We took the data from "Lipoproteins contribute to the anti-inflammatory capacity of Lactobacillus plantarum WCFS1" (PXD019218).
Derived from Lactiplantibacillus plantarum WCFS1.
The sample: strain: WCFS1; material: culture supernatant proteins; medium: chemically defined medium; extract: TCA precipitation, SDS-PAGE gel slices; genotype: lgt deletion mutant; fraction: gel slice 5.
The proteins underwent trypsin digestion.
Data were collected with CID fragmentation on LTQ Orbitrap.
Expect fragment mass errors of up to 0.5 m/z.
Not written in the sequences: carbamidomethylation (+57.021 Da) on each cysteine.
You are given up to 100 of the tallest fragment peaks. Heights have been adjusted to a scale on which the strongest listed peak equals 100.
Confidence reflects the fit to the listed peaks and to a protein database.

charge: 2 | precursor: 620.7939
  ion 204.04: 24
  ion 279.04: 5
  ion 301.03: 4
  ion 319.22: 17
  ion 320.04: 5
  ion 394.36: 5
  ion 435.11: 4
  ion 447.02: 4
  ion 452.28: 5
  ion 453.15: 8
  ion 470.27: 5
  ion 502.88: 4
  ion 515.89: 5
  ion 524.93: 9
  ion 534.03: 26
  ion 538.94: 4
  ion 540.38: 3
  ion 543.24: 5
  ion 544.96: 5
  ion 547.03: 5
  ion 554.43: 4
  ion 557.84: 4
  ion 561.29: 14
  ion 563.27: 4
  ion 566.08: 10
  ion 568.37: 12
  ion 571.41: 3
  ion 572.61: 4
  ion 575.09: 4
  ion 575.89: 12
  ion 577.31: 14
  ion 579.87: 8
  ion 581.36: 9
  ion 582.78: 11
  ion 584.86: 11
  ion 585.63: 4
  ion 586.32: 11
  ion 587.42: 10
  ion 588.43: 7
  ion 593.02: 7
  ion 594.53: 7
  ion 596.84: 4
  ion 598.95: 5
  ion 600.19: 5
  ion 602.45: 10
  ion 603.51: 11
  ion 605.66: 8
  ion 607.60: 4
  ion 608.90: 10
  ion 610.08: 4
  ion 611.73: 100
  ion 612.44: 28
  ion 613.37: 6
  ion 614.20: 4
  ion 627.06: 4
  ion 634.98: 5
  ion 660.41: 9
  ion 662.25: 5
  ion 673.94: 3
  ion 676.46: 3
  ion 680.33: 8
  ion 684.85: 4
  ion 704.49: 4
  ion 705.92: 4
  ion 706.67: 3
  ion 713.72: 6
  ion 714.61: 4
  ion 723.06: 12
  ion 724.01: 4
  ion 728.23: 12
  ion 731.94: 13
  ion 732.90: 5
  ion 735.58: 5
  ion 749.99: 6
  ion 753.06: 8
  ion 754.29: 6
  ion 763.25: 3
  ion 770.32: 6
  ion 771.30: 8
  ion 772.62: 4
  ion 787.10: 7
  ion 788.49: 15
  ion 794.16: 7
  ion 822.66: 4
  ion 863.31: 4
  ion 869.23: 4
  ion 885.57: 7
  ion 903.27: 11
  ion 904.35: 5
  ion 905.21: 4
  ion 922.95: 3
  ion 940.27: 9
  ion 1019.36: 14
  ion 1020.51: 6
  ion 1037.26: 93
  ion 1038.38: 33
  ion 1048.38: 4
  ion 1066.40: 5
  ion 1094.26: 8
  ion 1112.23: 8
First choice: SSYDQVNKN(deam)GK
How sure: 99%
Other possibilities: none close
Elemental formula: C51H81N15O21; Monoisotopic mass: 1239.5731 Da; Mass error: +0.1 ppm; Cleavages seen: 10 of 10; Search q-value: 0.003; Source protein: Lipoprotein, FMN-binding protein (lp_1070, F9UMN8); Location: 92-102; Taxon: Lactiplantibacillus plantarum; Stretches of unproven order: none
Annotated peaks:
204.04	y2
319.22	y3
435.11	b4-H2O
453.15	b4
524.93	y9-H2O++
534.03	y9++
561.29	y5
568.37	y10-H2O++
577.31	y10++
581.36	b5
611.73	precursor-H2O++
660.41	y6
662.25	b6-H2O
680.33	b6
771.30	y7-NH3
788.49	y7
794.16	b7
903.27	y8
1019.36	b9-H2O
1037.26	b9
1038.38	b9 13C
1048.38	y9-H2O
1094.26	b10